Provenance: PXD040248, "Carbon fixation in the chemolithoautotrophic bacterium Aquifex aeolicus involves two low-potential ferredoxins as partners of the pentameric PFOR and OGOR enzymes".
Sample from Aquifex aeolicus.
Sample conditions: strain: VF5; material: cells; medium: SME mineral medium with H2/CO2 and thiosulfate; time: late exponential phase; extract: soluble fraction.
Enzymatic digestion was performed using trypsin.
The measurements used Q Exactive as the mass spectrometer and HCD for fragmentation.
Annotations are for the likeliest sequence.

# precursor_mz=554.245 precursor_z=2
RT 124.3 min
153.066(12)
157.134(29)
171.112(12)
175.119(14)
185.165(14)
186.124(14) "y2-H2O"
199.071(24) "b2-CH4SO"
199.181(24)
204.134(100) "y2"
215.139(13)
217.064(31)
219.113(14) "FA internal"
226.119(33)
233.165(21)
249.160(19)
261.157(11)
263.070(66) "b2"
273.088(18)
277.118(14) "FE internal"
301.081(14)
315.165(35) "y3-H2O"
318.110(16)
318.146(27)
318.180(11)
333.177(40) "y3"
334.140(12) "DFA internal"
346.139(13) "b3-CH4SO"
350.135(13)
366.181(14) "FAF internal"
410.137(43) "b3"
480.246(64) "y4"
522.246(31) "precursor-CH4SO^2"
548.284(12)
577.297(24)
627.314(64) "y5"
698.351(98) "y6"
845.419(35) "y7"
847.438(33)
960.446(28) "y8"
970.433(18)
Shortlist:
* M(+15.99)DFAFFEGK (confidence 99%)
Molecular formula: C52H70N10O15S
Share of listed intensity explained: 63%
Cleavages seen: 7 of 8
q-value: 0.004
Protein: Probable branched-chain-amino-acid aminotransferase (ilvE, O67733)
Observed mass: 1106.475 Da
Termini: one end was not made by the enzyme
Stretches of unproven order: G8-K9